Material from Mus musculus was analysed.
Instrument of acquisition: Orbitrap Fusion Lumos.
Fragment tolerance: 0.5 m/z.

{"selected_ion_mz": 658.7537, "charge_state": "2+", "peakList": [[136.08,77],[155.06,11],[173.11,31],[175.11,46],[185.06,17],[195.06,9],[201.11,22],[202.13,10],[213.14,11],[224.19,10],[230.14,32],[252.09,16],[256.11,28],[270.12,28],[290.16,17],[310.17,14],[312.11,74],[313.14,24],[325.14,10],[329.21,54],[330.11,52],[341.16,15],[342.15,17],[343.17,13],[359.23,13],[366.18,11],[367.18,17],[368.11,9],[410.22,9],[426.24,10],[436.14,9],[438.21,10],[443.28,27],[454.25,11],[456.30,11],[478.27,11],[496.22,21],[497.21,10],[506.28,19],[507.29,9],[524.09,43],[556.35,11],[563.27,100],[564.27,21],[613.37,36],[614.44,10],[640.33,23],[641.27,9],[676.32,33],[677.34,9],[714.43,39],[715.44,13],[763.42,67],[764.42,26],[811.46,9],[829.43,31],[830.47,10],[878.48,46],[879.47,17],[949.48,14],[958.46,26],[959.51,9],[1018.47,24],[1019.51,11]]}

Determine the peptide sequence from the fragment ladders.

Converting the precursor at m/z 658.7537 (2+) to neutral mass gives 1315.493 Da.

y ions, from the C-terminus, starting at water plus a proton (19.018):
y1 175.11: +156.09 = R
y2 290.16: +115.05 = D
y4 506.28: +216.12 = possibly C + L/I, or D + T, or E + S
y5 563.27: +56.99 = G
y6 676.32: +113.05 = L/I
y7 763.42: +87.10 = S
y8 878.48: +115.06 = D
y9 949.48: +71.00 = A
Taking the last y ion from MH+ leaves 367.02 = an unresolved gap

Beginning at a proton (1.007), read the b ions from the N-terminus:
b2 201.11: +200.10 = possibly A + E, or C + P, or L/I + S, or T + V
b(n) 368.11: +167.00 = an unresolved gap
b(n) 811.46: +443.35 = an unresolved gap

So far the sequence reads {200.10}{167.00}ADSLG{216.12}DR, with masses in place of the unread parts. L = Leu or Ile.

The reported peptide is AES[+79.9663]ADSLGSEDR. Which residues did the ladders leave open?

200.10 Da is AE, whose residues add up to 200.080.
167.00 Da is S[+79.9663], whose residues add up to 166.998.
216.12 Da is SE, whose residues add up to 216.075.
The whole peptide comes to 1315.493 Da, against 1315.493 measured.

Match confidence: confident, 99%
Peak annotations: 175.11 = y1; 290.16 = y2; 506.28 = y4; 563.27 = y5; 676.32 = y6; 763.42 = y7; 878.48 = y8; 949.48 = y9; 201.11 = b2; 368.11 = b3; 811.46 = b8; 1018.47 = y10-H3PO4; 270.12 = b3-H3PO4; 341.16 = b4-H3PO4; 173.11 = a2; 507.29 = y4 isotope; 564.27 = y5 isotope; 677.34 = y6 isotope; 764.42 = y7 isotope; 879.47 = y8 isotope; 1019.51 = y10-H3PO4 isotope